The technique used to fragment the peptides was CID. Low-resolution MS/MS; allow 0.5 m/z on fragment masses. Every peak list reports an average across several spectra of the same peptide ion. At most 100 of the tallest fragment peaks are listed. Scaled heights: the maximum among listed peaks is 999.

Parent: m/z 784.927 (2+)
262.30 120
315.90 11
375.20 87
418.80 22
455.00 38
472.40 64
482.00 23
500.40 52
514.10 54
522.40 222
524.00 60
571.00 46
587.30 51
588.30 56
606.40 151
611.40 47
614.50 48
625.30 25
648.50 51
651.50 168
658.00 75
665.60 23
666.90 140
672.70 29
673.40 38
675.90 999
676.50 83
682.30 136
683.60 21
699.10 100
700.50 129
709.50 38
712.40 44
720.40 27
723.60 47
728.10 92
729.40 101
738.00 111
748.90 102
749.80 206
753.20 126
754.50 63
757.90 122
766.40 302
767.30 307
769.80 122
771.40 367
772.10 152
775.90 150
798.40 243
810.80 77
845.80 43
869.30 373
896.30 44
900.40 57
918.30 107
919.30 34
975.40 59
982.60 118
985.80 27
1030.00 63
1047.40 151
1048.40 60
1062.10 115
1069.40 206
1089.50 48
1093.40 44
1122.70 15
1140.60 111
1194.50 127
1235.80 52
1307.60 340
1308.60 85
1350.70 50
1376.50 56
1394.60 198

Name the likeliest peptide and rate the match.
AFPLASLAFEFLSR [99%]

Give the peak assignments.
262.30 y2 +SR | 375.20 y3 +L | 522.40 y4 +F | 651.50 y5 +E | 798.40 y6 +F | 869.30 y7 +A | 982.60 y8 +L | 1069.40 y9 +S | 1140.60 y10 +A | 571.00 y10^2+ | 1350.70 y12 +PL | 675.90 y12^2+ | 749.80 y13^2+ +F | 500.40 b5 | 587.30 b6 +S | 700.50 b7 +L | 771.40 b8 +A | 918.30 b9 +F | 1047.40 b10 +E | 1194.50 b11 +F | 1307.60 b12 +L | 1394.60 b13 +S | 1122.70 y10-H2O | 666.90 y12-H2O^2+ | 682.30 b7-H2O | 900.40 b9-H2O | 472.40 a5 | 775.90 prec-H2O^2+ | 919.30 b9 M+1 | 1048.40 b10 M+1 | 1308.60 b12 M+1

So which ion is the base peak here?
Ion: y12^2+. m/z: 675.90. Corresponds to the last 12 residues (PLASLAFEFLSR), charge 2+.